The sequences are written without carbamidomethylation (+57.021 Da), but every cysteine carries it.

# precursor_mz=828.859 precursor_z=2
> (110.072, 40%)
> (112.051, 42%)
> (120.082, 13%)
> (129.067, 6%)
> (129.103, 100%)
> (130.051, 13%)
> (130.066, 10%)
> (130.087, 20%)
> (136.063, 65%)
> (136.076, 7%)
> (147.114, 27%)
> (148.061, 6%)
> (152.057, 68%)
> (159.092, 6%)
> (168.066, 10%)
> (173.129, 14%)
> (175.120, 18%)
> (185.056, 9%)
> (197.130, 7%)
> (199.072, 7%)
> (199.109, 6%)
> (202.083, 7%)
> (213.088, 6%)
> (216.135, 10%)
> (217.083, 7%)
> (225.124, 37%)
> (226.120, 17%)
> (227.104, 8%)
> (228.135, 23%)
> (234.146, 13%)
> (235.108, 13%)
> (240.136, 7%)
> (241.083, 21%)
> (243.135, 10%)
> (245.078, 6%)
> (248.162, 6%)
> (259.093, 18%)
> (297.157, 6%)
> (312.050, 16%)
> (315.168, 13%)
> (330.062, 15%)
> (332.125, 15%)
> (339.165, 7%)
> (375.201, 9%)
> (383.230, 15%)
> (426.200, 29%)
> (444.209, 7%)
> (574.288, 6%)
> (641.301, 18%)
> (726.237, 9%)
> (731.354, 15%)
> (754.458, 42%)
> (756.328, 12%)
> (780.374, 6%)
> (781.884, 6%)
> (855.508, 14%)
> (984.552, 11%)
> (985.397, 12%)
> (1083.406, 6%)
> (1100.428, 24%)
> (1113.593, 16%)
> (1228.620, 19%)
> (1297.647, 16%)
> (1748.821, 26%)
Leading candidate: (+42.01)-SLNSLDNDDHENNK (confidence 99%)
Mods: acetylation on the N-terminus
Theoretical neutral mass: 1655.7023 Da
Explained intensity: 36%
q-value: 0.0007
Organism: Exaiptasia diaphana
Peak assignments:
110.072,imm(H)
129.103,y_1-H2O
130.051,b_1
130.087,y_1-NH3
147.114,y_1
225.124,b_2-H2O
243.135,b_2
297.157,int. LNS-H2O
315.168,int. LNS
339.165,b_3-H2O
375.201,y_3
426.200,b_4-H2O
444.209,b_4
641.301,y_5
756.328,y_6
985.397,y_8
1083.406,y_9-NH3
1100.428,y_9

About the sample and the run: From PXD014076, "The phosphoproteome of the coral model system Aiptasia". The sample was taken from Exaiptasia diaphana. Experimental condition: material: whole anemones; extract: TiO2 phosphopeptide enrichment after high pH fractionation. Cleavage enzyme: trypsin. Note that fragments of known charge are reported as if singly charged.